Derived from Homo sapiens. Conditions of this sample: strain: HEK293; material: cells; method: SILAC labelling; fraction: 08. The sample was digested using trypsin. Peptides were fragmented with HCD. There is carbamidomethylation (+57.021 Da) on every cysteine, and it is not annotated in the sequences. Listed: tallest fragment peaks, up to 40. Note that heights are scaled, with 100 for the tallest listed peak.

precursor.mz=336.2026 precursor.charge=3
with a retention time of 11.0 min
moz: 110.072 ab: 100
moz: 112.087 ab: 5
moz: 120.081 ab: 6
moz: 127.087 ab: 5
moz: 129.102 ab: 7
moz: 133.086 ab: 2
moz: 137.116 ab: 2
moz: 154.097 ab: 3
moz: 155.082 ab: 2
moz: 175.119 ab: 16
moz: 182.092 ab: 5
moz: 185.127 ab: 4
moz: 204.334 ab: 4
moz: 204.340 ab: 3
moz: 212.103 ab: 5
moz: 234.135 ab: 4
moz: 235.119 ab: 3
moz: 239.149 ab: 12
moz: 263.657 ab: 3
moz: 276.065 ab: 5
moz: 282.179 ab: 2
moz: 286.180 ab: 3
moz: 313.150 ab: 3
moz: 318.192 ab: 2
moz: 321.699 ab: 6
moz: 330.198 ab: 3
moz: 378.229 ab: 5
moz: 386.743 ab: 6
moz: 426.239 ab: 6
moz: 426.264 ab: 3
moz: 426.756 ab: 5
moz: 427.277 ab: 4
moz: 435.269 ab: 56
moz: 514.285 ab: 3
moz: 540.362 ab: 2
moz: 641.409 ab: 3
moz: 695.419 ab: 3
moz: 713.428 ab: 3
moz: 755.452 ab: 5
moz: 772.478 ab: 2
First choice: HPNTLLRR
Probability: 0.90
Molecular formula: C43H75N17O11
Mass error: +2.8 ppm
Share of listed intensity explained: 71%
Organism: Homo sapiens
Assignments: {"y1": 175.119, "y6": 772.478, "y6++": 386.743, "y7++": 435.269, "b2": 235.119, "y3-NH3": 427.277, "y4-NH3": 540.362, "y5-NH3": 641.409, "y6-NH3": 755.452, "y6-NH3++": 378.229, "y7-H2O++": 426.264, "y7-NH3++": 426.756, "parent-H2O+++": 330.198, "int PN": 212.103, "int PNT": 313.150, "int PNTLLR": 695.419, "imm(H)": 110.072, "imm(R-NH3)": 112.087}